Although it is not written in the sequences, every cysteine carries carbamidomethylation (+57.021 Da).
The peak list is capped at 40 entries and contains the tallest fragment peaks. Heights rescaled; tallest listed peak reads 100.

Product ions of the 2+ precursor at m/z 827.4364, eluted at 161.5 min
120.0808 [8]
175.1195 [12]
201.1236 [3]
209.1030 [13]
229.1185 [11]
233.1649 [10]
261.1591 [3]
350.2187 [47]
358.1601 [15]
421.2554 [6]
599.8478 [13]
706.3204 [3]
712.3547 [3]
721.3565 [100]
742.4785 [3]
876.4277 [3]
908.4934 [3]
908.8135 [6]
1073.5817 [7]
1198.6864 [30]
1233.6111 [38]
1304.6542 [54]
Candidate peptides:
  VLHACSEDLEVLLR (prob. 90%)
Elemental formula: C71H120N20O23S
Theoretical neutral mass: 1652.8556 Da
Precursor mass error: +1.6 ppm
Explained intensity: 80%
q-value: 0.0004
Protein match: Ribonuclease D (rnd, Q88E75)
Position in protein: 80-93
Organism: Pseudomonas putida
Precursor neutral mass: 1652.858 Da
Order not shown by the fragments: V1-L2, S6-D8, L9-L13
Marked peaks: 175.1195 -> y1, 742.4785 -> y6, 1073.5817 -> y9, 1233.6111 -> y10, 1304.6542 -> y11, 721.3565 -> y12^2, 350.2187 -> b3, 421.2554 -> b4, 712.3547 -> y12-H2O^2, 201.1236 -> DL-CO internal, 209.1030 -> HA internal, 229.1185 -> DL internal, 358.1601 -> EDL internal

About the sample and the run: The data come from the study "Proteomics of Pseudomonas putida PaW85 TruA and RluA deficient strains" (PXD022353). The sample was taken from Pseudomonas putida KT2440. Recorded for this sample: strain: PaW85 (KT2440 isogenic); material: whole cells; genotype: rluA deletion; medium: M9 glucose + casamino acids; time: mid-log phase. Enzyme used for proteolysis: trypsin. Instrument = LTQ Orbitrap XL.